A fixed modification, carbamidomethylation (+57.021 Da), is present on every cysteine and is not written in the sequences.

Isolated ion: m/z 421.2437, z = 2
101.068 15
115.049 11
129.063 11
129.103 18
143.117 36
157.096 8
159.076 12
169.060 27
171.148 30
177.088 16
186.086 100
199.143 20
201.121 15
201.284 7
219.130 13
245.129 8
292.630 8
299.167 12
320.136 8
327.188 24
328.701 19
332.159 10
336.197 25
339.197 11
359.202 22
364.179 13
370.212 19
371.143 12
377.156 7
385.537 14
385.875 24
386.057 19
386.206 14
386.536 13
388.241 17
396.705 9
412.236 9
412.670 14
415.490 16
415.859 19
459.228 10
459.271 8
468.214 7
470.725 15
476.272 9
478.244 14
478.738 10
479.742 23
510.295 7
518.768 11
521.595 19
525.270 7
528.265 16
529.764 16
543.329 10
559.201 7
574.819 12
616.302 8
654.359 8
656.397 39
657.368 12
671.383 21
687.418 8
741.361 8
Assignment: QGLALSPR
Conf.: about even, 60%
Also possible: GQLALSPR [less likely, 15%]; something unlisted [less likely, 25%]
The order of two neighbouring residues is in doubt.
Precursor neutral mass: 840.473 Da
Annotation, assuming the first:
| m/z | ion |
|---|---|
| 101.068 | a1 |
| 169.060 | b2-NH3 |
| 186.086 | b2 |
| 299.167 | b3 |
| 328.701 | y6^2 |
| 359.202 | y3 |
| 370.212 | b4 |
| 412.236 | precursor-H2O^2 |
| 543.329 | y5 |
| 656.397 | y6 |

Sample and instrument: The sample was prepared from Homo sapiens. The sample: strain: HepaRG; material: differentiated HepaRG cells. Proteins were subjected to digestion with trypsin. Recorded on 6550 iFunnel Q-TOF LC/MS.